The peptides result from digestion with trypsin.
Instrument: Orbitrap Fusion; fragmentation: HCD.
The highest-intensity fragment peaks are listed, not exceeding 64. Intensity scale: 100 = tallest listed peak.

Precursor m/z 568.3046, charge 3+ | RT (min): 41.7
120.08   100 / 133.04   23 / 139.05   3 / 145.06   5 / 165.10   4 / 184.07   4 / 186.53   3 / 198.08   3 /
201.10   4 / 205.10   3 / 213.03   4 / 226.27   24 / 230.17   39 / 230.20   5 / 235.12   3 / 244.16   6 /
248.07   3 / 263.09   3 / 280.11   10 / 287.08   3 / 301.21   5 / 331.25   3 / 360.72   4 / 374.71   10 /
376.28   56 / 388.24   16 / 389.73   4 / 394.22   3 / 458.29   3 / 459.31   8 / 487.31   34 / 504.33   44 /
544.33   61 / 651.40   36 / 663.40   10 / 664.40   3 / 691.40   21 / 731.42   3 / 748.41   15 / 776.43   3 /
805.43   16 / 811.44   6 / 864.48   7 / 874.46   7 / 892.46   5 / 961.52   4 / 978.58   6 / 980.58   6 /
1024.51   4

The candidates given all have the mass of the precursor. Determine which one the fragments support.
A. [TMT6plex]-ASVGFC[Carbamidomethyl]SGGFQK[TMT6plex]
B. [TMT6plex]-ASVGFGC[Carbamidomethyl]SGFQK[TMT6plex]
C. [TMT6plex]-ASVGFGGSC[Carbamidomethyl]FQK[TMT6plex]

C

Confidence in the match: 99%
Interpreted peaks:
- 120.08: immonium F
- 133.04: immonium C(cam)
- 145.06: int(GS)
- 205.10: int(GF)
- 230.17: cleaved tag
- 244.16: y2-NH3++
- 248.07: int(SC[Carbamidomethyl])
- 301.21: b1+
- 376.28: y1+
- 388.24: b2+
- 459.31: a3+
- 487.31: b3+
- 504.33: y2+
- 544.33: b4+
- 651.40: y3+
- 663.40: a5+
- 691.40: b5+
- 748.41: b6+
- 805.43: b7+
- 811.44: y4+
- 864.48: a8+
- 874.46: b8-H2O+
- 892.46: b8+